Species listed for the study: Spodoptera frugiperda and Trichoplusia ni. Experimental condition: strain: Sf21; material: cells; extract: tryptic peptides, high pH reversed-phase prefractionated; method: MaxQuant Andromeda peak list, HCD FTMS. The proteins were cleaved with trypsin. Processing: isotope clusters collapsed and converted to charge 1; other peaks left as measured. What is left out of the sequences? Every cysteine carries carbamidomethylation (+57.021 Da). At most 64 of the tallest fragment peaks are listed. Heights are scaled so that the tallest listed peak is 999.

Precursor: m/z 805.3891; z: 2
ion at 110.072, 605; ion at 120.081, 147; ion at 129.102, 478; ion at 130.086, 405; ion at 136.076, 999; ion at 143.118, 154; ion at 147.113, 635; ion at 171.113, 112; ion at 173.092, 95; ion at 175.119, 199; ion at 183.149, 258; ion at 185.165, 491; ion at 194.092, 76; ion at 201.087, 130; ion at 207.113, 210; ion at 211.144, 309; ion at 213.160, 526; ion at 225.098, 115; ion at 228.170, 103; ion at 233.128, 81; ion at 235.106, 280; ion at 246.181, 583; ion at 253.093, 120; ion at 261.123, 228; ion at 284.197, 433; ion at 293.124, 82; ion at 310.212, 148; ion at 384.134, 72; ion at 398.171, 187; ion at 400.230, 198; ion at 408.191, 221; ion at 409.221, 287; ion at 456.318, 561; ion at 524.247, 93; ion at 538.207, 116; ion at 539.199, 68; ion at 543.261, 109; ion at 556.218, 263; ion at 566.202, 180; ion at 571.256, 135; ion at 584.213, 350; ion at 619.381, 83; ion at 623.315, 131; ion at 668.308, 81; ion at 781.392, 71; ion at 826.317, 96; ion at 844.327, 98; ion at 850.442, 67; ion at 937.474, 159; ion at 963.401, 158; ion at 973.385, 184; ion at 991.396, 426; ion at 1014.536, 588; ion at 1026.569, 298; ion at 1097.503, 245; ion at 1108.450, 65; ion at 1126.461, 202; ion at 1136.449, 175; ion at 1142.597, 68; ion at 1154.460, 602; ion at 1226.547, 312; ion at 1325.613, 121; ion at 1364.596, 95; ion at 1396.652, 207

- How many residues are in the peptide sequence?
  Peptide length = 13 residues.

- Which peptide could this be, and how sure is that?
  EAMDHPYFYPIVK, 99%

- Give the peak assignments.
  y1 at 147.113, y2 at 246.181, y4 at 456.318, y5 at 619.381, y8 at 1026.569, b2 at 201.087, b5 at 584.213, b7 at 844.327, b8 at 991.396, b9 at 1154.460, b11 at 1364.596, y1-H2O at 129.102, y1-NH3 at 130.086, y2-H2O at 228.170, b5-H2O at 566.202, b7-H2O at 826.317, b8-H2O at 973.385, b9-H2O at 1136.449, a2 at 173.092, a5 at 556.218, a8 at 963.401, a9 at 1126.461, internal PI-CO at 183.149, internal IV-CO at 185.165, internal PI at 211.144, internal IV at 213.160, internal DH-CO at 225.098, internal PY-CO at 233.128, internal DH at 253.093, internal PY at 261.123, internal PIV at 310.212, internal MDH at 384.134, internal PYF at 408.191, internal PYFY at 571.256, internal PYFYP at 668.308, internal PYFYPI at 781.392, H immonium at 110.072, F immonium at 120.081, Y immonium at 136.076

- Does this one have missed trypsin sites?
  Missed sites: 0.

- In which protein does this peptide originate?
  Casein kinase II subunit alpha (O76484, Spodoptera frugiperda), residues 317 to 329 (other genes whose proteins hold it: 2).

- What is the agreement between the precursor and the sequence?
  m/z calculated: 805.3896. Resulting error: -0.6 ppm.

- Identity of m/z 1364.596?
  At m/z 1364.596: b11, corresponding to the first 11 residues (EAMDHPYFYPI), charge 1+.